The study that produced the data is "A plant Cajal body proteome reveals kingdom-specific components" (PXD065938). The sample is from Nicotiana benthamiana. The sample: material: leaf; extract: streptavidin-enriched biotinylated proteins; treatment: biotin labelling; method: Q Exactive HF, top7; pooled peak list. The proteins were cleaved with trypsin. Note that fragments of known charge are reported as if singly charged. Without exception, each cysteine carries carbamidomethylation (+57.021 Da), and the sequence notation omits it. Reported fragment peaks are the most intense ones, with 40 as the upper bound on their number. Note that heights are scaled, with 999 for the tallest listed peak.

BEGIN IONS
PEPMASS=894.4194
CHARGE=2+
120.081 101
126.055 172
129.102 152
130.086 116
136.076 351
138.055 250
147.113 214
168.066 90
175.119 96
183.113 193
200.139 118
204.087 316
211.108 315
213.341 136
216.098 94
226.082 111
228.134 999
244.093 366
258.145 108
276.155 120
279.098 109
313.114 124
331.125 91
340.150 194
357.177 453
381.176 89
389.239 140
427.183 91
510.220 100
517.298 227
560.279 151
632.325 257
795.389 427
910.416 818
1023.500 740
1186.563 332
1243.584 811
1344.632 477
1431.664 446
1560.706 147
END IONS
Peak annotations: 147.113 y1, 276.155 y2, 389.239 y3, 517.298 y4, 632.325 y5, 795.389 y6, 910.416 y7, 1023.500 y8, 1186.563 y9, 1243.584 y10, 1344.632 y11, 1431.664 y12, 1560.706 y13, 228.134 b2, 357.177 b3, 129.102 y1-H2O, 130.086 y1-NH3, 258.145 y2-H2O, 211.108 b2-NH3, 340.150 b3-NH3, 427.183 b4-NH3, 200.139 a2, 216.098 internal-NE-CO, 226.082 internal-NE-H2O, 244.093 internal-NE, 279.098 internal-DY, 313.114 internal-NES-H2O, 331.125 internal-NES, 136.076 Imm-Y
Match: LNESTGYIDYDQLEK
Chance of being right: 0.99
Modified residues: none; Monoisotopic mass: 1786.8261 Da; Error: -1.0 ppm; Matched intensity: 84%; Cleavages seen: 13 of 14; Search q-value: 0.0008; Precursor neutral mass: 1786.824 Da; Order not fixed by the main ion series: L1-N2